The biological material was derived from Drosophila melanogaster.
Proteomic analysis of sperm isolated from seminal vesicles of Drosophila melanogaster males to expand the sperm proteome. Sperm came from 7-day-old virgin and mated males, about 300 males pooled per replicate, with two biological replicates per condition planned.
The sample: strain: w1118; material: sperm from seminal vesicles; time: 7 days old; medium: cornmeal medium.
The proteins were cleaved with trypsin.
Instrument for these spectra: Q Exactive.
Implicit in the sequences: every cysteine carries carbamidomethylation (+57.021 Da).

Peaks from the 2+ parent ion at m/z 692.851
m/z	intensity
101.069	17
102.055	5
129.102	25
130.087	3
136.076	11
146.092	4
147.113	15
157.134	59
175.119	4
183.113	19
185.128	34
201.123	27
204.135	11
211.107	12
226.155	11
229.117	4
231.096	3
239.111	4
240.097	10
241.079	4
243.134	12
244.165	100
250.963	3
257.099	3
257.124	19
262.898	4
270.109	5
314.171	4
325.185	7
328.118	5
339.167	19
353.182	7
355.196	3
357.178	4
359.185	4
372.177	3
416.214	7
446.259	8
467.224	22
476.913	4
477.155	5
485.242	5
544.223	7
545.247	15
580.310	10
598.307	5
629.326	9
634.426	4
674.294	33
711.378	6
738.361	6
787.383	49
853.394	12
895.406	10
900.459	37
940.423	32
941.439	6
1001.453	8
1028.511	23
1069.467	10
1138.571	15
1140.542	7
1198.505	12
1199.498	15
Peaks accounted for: y1 +K at 147.11, y2 +P at 244.17, y3 +D at 359.19, y4 +G at 416.21, y5 +E at 545.25, y6 +E at 674.29, y7 +I at 787.38, y8 +I at 900.46, y9 +Q at 1028.51, b2 +EV at 229.12, b3 +Q at 357.18, b4 +Q at 485.24, y1-H2O at 129.10, y1-NH3 at 130.09, y2-H2O at 226.16, y10-H2O at 1138.57, b2-H2O at 211.11, b3-H2O at 339.17, b4-H2O at 467.22, b5-H2O at 580.31, a1 at 102.06, a2 at 201.12, internal IE at 243.13, internal QQ at 257.12, internal GDP at 270.11, internal IEE at 372.18, Imm-Q at 101.07
Interpretation: EVQQIIEEGDPK
How sure: 99%
Other contenders: none
Mods: none | Chemical formula: C59H97N15O23 | Calculated mass: 1383.6882 Da | Matched intensity: 58% | Bond coverage: 10 of 11 | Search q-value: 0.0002 | Precursor neutral mass: 1383.687 Da | Order not fixed by the main ion series: E1-V2